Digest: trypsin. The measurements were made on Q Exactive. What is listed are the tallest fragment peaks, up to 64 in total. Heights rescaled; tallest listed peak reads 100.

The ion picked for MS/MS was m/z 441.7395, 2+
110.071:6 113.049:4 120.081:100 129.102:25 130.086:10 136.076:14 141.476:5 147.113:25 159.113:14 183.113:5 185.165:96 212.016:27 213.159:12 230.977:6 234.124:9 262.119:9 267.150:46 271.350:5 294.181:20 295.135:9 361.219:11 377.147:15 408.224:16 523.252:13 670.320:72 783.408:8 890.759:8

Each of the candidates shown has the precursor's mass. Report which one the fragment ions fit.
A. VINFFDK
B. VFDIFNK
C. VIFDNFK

C
Matched b and y fragment ions: 4 for A, 3 for B and 7 for C.

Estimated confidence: almost certain
What each peak is: 120.081 (imm F), 129.102 (y1-18), 130.086 (y1-17), 147.113 (y1), 185.165 (a2), 213.159 (b2), 234.124 (int NF-28), 262.119 (int NF), 294.181 (y2), 377.147 (int FDN), 408.224 (y3), 523.252 (y4), 670.320 (y5), 783.408 (y6)